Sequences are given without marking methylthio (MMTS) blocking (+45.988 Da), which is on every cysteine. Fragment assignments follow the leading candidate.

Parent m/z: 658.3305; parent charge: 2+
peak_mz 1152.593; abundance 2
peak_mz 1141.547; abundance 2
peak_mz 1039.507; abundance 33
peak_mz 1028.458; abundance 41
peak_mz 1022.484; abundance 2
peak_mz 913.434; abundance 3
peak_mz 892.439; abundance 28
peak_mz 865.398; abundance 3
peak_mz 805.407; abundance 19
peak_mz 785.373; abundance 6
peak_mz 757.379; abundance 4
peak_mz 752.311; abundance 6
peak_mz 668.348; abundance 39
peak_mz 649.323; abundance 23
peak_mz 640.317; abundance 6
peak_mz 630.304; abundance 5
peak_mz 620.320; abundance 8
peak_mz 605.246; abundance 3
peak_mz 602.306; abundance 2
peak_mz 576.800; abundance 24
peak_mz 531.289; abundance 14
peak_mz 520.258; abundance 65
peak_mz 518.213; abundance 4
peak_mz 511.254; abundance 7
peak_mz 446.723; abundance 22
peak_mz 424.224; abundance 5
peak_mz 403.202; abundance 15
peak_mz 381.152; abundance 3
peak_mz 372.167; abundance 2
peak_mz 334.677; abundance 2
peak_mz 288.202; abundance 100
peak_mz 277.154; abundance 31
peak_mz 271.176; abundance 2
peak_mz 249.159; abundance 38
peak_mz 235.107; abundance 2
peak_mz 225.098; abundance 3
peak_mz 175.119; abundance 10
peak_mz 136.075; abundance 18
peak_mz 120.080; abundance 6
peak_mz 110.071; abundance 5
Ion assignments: y1+ at 175.119; y2+ at 288.202; y4+ at 531.289; y5+ at 668.348; y5++ at 334.677; y6+ at 805.407; y6++ at 403.202; y7+ at 892.439; y7++ at 446.723; y8+ at 1039.507; y8++ at 520.258; y9+ at 1152.593; y9++ at 576.800; b2+ at 277.154; b3+ at 424.224; b4+ at 511.254; b6+ at 785.373; b7+ at 913.434; b8+ at 1028.458; b9+ at 1141.547; y2-NH3+ at 271.176; y8-NH3+ at 1022.484; b5-H2O+ at 630.304; a2+ at 249.159; a6+ at 757.379; precursor-H2O++ at 649.323; SH internal at 225.098; FS internal at 235.107; FSH internal at 372.167; HQD internal at 381.152; HHQD internal at 518.213; imm(H) at 110.071; imm(F) at 120.080; imm(Y) at 136.075
Assignment: YLFSHHQDLR 99%
Molecular formula: C60H86N18O16
Explained intensity: 96%
Bonds covered: 9 of 9
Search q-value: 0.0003

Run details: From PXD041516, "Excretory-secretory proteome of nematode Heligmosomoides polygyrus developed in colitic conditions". Sample source (organism): Heligmosomoides polygyrus bakeri. Sample conditions: material: excretory-secretory products; time: L4 stage (6 days post infection). The peptides come from proteins digested with trypsin. The experiment used LTQ Orbitrap Elite as its mass spectrometer.